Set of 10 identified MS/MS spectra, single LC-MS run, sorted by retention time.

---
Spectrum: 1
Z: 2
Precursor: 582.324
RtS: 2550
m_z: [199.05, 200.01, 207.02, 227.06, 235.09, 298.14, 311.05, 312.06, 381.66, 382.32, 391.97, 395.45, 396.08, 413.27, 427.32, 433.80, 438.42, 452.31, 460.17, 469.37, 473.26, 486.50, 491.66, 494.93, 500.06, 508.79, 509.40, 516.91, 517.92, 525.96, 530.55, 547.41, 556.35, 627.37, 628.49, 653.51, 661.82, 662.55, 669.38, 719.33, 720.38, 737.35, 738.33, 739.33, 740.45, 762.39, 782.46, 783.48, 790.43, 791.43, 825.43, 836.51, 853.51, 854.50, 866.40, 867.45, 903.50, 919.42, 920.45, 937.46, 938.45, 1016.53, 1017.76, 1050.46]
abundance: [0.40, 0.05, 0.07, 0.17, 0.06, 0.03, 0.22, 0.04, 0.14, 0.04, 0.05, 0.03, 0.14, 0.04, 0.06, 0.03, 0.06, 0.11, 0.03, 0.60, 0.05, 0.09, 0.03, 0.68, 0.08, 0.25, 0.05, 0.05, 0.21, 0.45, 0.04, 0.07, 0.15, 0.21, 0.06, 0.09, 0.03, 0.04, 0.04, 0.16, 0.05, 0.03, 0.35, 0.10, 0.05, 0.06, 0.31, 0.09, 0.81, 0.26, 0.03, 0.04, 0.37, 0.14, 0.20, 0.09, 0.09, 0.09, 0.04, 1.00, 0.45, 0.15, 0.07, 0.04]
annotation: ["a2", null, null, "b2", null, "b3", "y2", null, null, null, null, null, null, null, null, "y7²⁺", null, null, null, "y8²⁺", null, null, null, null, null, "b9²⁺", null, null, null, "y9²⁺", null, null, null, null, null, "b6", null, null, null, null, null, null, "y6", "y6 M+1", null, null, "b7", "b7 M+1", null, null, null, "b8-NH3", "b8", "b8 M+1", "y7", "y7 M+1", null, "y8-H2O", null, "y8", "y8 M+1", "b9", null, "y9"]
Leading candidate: LIAKRAEAYE
Match confidence: 0.99

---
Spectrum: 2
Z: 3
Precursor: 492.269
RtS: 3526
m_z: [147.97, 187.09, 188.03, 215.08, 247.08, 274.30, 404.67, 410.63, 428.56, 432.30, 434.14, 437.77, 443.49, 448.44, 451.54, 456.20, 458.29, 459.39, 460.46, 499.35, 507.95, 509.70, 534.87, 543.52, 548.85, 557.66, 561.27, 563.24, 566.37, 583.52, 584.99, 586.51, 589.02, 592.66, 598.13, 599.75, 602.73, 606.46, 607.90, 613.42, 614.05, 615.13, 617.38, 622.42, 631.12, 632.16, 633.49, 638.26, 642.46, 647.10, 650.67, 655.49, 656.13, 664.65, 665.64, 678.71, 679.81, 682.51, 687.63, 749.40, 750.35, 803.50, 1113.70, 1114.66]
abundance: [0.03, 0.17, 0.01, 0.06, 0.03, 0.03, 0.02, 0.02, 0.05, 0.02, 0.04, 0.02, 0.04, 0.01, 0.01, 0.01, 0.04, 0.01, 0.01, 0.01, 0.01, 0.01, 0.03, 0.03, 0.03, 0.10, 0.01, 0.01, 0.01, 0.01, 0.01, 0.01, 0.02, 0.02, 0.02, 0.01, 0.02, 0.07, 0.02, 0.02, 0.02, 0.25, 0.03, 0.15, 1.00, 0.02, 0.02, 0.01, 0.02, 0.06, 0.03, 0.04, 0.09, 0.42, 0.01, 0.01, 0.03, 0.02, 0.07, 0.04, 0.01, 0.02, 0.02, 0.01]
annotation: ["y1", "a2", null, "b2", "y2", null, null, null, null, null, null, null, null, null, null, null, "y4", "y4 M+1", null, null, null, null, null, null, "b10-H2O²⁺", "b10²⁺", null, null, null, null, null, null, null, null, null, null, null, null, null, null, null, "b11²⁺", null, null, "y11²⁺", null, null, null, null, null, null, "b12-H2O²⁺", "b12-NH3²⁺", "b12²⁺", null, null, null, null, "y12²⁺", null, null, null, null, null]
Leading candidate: TLGKVFKNEPNVE
Match confidence: 0.99

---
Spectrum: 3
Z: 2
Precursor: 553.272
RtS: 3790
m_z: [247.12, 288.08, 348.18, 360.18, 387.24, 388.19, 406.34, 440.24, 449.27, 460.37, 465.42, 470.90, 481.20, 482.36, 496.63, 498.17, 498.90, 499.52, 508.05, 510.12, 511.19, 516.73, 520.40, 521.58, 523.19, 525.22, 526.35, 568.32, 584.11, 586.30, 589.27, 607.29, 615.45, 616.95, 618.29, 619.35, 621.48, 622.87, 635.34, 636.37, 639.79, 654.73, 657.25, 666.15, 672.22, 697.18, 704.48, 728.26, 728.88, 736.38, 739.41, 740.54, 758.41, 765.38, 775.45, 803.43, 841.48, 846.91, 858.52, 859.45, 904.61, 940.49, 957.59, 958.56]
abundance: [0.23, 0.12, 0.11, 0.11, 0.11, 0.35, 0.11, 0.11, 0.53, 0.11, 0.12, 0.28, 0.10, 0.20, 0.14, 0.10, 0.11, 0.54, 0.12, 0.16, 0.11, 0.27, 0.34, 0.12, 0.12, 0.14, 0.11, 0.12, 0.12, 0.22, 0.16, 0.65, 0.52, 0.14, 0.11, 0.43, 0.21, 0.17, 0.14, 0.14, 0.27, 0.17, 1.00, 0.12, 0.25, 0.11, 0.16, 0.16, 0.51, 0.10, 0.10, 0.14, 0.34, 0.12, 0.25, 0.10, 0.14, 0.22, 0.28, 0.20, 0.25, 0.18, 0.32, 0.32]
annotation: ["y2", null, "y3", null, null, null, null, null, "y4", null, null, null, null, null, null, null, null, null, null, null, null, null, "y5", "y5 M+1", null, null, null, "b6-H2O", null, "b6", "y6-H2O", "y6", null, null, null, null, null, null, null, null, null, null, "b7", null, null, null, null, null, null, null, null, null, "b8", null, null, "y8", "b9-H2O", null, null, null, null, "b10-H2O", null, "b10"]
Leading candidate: TSNPVSATTVE
Match confidence: 0.99

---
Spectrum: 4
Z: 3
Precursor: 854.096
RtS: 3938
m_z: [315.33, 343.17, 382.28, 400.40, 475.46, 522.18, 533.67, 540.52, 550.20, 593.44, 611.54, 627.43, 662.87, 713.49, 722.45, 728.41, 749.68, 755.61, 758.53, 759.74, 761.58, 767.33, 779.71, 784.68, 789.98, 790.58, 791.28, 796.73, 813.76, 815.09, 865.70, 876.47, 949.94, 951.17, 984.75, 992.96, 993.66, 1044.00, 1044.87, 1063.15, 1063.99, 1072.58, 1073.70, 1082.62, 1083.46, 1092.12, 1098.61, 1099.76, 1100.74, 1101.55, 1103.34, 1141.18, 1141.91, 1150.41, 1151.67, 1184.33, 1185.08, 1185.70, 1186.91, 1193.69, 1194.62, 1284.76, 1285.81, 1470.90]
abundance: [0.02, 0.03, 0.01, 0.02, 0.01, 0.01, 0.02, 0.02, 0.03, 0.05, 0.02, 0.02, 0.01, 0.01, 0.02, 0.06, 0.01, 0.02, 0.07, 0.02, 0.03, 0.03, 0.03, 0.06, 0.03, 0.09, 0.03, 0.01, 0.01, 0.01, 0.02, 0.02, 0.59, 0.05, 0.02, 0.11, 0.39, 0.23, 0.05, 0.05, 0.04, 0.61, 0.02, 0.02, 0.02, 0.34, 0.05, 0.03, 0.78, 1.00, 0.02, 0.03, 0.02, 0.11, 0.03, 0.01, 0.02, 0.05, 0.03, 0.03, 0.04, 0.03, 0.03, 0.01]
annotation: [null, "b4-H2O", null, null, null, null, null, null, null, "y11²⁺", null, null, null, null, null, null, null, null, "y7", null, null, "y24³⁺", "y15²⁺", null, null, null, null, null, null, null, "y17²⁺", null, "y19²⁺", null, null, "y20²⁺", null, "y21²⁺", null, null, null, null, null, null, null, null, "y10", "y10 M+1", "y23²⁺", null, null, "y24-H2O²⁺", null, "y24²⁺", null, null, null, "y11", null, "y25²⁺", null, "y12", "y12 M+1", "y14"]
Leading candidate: SSSVGGTSPATASSVVSPNEPKLSGKE
Match confidence: 0.99

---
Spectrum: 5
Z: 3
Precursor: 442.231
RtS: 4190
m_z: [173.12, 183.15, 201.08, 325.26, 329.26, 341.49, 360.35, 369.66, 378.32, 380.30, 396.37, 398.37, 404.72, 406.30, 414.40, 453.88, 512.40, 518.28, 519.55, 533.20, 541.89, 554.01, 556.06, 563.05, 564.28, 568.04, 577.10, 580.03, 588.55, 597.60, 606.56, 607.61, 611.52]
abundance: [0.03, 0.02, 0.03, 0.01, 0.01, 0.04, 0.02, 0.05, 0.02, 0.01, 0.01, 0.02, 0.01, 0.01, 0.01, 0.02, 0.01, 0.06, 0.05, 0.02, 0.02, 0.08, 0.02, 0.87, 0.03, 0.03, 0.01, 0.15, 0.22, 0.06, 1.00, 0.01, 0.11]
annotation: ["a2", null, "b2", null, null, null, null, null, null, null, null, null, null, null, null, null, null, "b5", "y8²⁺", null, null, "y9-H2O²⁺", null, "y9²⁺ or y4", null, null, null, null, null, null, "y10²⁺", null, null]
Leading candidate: ISSMVLMKMRE
Match confidence: 0.99

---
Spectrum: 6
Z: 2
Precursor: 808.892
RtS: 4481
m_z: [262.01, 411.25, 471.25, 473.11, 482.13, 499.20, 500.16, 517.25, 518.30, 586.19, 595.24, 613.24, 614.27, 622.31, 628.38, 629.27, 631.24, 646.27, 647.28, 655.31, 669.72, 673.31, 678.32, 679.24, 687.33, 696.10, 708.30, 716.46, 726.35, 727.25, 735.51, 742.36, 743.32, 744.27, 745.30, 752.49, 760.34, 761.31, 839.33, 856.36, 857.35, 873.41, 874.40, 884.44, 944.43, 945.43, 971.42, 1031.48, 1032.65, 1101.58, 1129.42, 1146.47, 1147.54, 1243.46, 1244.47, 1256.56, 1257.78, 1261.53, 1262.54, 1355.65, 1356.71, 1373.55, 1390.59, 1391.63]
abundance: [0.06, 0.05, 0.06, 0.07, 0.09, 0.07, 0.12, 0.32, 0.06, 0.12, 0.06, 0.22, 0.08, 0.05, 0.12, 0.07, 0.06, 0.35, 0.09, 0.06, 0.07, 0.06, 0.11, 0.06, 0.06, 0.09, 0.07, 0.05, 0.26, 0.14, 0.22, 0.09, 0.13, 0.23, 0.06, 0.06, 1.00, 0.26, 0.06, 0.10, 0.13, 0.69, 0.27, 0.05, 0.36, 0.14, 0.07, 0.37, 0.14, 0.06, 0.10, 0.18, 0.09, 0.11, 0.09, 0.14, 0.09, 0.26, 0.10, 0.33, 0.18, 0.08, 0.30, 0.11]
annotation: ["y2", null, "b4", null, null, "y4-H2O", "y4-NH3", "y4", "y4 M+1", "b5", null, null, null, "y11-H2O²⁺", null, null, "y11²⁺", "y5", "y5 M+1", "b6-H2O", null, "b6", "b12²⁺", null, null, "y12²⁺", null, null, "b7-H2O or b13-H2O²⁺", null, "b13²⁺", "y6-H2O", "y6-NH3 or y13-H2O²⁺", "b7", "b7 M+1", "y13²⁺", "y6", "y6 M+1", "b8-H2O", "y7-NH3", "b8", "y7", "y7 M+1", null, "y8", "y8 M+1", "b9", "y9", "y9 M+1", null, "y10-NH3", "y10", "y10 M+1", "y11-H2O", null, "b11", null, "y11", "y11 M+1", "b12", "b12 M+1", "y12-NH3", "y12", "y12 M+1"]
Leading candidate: LLEDDSALNERVNE
Match confidence: 0.99

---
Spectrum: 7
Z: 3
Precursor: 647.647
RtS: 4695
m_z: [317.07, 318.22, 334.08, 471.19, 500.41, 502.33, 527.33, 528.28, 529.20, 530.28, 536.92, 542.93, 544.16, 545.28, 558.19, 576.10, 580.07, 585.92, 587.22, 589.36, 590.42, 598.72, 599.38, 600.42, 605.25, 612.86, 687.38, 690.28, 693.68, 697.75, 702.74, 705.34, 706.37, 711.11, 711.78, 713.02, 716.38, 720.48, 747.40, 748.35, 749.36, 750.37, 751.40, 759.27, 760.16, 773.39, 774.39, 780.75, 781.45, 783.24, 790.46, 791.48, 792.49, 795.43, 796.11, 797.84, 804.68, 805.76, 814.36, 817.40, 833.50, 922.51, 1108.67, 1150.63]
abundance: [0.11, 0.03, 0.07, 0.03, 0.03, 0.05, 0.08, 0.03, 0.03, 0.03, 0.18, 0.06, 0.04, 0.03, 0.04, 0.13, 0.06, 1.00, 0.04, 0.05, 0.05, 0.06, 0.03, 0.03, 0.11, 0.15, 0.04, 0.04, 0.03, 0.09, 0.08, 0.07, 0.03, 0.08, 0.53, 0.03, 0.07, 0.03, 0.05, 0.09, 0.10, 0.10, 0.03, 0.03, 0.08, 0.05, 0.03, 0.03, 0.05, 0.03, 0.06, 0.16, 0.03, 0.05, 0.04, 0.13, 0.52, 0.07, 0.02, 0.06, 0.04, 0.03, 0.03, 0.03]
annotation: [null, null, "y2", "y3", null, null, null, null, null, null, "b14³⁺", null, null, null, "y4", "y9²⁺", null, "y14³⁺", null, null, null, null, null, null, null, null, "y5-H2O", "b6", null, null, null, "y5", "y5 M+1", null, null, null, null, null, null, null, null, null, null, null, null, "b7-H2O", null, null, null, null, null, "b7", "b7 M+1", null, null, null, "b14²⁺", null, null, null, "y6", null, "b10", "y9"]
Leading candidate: ADLRAYTPGYKFSHWE
Match confidence: 0.99

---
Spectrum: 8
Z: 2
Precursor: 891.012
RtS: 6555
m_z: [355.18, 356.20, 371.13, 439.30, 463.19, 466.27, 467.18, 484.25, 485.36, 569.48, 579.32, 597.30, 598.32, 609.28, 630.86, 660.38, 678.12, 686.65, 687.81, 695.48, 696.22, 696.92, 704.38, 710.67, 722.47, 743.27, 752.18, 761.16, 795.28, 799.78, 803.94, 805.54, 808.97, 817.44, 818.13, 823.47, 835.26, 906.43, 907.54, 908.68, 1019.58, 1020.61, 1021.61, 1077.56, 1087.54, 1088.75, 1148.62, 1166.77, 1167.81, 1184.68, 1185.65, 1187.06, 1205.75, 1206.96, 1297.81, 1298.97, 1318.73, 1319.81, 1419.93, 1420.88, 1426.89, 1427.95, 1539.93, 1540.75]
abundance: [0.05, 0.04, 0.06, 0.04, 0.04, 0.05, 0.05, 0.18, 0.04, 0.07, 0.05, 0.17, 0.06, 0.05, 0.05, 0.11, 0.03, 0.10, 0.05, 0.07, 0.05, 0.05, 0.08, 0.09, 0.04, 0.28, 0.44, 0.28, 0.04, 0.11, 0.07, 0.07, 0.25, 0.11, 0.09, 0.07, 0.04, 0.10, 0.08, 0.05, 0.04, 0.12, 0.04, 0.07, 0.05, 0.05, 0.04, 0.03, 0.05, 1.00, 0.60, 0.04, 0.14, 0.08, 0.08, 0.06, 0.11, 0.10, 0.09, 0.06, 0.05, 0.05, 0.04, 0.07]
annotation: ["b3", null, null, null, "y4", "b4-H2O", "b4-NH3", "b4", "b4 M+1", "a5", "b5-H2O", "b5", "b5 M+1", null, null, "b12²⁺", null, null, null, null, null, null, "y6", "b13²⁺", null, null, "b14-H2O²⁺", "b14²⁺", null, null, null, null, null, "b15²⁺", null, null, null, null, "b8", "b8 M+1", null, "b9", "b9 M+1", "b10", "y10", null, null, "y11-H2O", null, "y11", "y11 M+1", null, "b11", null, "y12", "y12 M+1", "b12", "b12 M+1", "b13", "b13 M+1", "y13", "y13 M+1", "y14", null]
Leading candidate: IQLEIPGRLGQLTTIE
Match confidence: 0.99

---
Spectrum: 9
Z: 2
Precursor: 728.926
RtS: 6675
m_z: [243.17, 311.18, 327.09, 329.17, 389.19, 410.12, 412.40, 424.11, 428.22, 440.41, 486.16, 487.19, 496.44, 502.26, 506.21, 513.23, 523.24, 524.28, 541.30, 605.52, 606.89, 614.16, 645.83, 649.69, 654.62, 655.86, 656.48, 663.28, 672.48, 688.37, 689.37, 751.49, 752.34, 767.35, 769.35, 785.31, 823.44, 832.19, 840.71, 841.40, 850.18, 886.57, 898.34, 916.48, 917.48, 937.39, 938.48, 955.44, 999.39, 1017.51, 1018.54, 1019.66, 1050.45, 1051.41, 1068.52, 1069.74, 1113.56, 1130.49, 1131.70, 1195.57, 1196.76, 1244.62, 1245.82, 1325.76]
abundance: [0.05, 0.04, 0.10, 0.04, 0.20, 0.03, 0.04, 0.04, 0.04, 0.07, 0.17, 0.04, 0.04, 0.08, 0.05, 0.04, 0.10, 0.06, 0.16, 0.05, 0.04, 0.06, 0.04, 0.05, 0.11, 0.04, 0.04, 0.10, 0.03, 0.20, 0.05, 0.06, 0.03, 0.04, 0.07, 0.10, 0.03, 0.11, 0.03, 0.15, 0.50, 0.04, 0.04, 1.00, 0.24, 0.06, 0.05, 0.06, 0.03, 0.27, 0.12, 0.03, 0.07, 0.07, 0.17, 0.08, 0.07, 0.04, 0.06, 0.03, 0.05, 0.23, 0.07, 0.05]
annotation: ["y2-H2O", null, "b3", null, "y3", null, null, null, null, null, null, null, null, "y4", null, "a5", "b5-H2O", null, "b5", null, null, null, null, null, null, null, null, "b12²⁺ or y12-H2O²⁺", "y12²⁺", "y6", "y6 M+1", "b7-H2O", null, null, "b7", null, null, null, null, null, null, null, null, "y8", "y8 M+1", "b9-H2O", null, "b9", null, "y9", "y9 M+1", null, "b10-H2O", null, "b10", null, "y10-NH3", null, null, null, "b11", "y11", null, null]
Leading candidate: IVNLTPMSVIKEI
Match confidence: 0.99

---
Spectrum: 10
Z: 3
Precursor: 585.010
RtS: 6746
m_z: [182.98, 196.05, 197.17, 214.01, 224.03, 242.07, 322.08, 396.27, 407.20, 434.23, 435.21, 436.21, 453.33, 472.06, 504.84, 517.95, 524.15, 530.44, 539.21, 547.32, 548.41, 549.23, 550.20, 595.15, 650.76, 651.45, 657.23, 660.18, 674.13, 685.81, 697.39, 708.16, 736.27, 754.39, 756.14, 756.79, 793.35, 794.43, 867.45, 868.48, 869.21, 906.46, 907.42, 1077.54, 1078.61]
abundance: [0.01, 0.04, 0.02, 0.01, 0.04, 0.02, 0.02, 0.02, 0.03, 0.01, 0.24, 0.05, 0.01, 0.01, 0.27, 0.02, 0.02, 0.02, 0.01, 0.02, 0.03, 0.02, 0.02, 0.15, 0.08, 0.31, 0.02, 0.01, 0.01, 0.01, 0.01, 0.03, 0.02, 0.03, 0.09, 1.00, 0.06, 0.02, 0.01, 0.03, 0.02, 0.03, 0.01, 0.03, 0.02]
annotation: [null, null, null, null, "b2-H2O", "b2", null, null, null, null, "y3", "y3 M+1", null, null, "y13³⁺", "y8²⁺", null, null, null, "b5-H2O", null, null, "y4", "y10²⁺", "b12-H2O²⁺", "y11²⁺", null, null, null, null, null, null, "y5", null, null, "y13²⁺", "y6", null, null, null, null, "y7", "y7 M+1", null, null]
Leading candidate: QLPILGPKIGWDLRF
Match confidence: 0.99

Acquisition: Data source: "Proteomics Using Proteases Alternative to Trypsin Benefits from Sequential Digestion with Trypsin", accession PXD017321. The analysed material came from Schizosaccharomyces pombe OY26. Sample conditions: strain: oy26; material: whole cell lysate; extract: in-gel digest with GluC. Protease for the digest: Glu-C. Data were collected with CID fragmentation on LTQ Orbitrap Elite. Fragment m/z values are accurate only to about 0.5.